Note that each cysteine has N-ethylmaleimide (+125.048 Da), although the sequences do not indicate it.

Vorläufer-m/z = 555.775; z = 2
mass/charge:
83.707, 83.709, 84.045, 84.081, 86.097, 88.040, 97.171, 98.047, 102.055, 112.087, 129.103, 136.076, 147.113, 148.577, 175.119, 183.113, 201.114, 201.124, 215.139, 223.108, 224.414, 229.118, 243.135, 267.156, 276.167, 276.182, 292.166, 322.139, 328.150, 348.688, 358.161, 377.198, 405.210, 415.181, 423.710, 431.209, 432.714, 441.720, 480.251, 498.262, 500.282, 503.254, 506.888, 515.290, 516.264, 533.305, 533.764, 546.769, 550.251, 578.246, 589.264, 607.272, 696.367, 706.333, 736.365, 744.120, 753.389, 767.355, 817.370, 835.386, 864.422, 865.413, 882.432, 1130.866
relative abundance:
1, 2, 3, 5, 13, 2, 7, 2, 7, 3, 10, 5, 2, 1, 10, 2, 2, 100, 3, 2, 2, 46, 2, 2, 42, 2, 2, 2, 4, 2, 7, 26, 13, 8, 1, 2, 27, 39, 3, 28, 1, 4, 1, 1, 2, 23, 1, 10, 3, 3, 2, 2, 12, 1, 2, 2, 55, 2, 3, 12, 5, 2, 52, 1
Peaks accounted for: 175.12 [y1], 276.17 [y2], 405.21 [y3], 533.31 [y4], 267.16 [y4²⁺], 696.37 [y5], 348.69 [y5²⁺], 753.39 [y6], 377.20 [y6²⁺], 882.43 [y7], 441.72 [y7²⁺], 498.26 [y8²⁺], 229.12 [b2], 358.16 [b3], 415.18 [b4], 578.25 [b5], 835.39 [b7], 515.29 [y4-H2O], 736.37 [y6-NH3], 864.42 [y7-H2O], 865.41 [y7-NH3], 432.71 [y7-H2O²⁺], 817.37 [b7-H2O], 88.04 [a1], 201.12 [a2], 550.25 [a5], 546.77 [precursor-H2O²⁺], 215.14 [LE-CO internal], 243.14 [LE internal], 292.17 [YK internal], 84.05 [imm(E-H2O)], 84.08 [imm(K-NH3)], 86.10 [imm(L/I)], 102.06 [imm(E)], 112.09 [imm(R-NH3)], 136.08 [imm(Y)]
Candidate: DLEGYKETR
Est. probability: 99%
Matched intensity: 89%

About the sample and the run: The sample comes from Drosophila melanogaster. Conditions of this sample: strain: S2R+; material: cells; genotype: control knockdown (lacZ dsRNA). The peptides come from proteins digested with trypsin. Recorded with HCD fragmentation (instrument: Q Exactive Plus).